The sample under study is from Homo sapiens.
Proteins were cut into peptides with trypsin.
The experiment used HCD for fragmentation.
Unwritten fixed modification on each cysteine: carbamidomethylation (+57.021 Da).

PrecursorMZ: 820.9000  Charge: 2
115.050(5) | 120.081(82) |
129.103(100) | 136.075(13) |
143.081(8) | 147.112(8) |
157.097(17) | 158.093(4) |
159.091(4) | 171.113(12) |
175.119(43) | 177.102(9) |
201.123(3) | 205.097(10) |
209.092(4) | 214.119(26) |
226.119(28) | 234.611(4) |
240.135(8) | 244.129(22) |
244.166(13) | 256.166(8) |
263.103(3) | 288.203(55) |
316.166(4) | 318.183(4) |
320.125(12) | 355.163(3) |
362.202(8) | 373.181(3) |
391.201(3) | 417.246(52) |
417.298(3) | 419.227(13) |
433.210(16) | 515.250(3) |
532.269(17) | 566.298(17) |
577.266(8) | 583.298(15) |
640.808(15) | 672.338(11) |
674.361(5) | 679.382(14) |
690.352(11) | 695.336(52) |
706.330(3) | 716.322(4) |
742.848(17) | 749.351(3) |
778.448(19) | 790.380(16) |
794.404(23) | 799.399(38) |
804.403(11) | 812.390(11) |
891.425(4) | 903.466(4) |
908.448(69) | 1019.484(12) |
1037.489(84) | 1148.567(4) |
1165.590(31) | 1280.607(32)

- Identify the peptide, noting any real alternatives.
  [Carbamyl]-LGFDKENVYDELR
Confidence: confident, 99%
Other candidates: nothing close

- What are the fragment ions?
  imm. F 120.081
a1 129.103
imm. Y 136.075
b1 157.097
y1-NH3 158.093
y1 175.119
int GF-CO 177.102
int GF 205.097
b2 214.119
int DK 244.129
int FD 263.103
y2 288.203
int GFD 320.125
int FDK 391.201
y3 417.246
y4-NH3 515.250
y4 532.269
y9(2+) 583.298
y10(2+) 640.808
y5 695.336
b6-NH3 716.322
y12(2+) 742.848
y6 794.404
p-NH3(2+) 812.390
y7-NH3 891.425
y7 908.448
y8-H2O 1019.484
y8 1037.489
y9-NH3 1148.567
y9 1165.590
y10 1280.607

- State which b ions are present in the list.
  b1 and b2.

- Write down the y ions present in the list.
  y1, y2, y3, y4, y5, y6, y7, y8, y9, y10 and y12.